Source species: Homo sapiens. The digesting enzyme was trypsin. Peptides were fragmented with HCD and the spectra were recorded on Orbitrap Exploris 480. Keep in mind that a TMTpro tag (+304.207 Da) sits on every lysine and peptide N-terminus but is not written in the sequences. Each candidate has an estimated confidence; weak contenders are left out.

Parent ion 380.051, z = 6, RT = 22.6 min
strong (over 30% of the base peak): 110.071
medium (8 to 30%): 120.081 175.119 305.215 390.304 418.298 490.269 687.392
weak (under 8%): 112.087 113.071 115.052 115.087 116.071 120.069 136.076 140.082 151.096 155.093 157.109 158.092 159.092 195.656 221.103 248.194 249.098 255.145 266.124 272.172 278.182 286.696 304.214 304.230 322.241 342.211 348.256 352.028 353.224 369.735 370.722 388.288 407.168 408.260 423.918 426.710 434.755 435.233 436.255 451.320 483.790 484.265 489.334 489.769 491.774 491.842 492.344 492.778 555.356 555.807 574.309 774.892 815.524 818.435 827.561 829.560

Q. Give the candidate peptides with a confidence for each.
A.
1) IHQGEHFREVMKR (high, 99%)

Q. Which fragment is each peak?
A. [(110.07, "imm H"), (112.09, "imm R-NH3"), (120.08, "imm F"), (157.11, "y(1)-H2O"), (158.09, "y(1)-NH3"), (175.12, "y(1)"), (266.12, "internal HQ"), (278.18, "b(2)++"), (304.21, "y(2)++"), (305.22, "intact tag"), (342.21, "b(3)++"), (369.74, "y(3)++"), (370.72, "b(4)++"), (390.30, "a(1)"), (418.30, "b(1)"), (423.92, "y(7)+++"), (483.79, "y(5)++"), (555.36, "b(2)"), (574.31, "y(11)+++")]

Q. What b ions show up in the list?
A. b1, b2, b3 and b4.

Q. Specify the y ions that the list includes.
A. y1, y2, y3, y5, y7 and y11.

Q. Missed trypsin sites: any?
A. Yes, 2; the enzyme did not cut after R8 and K12.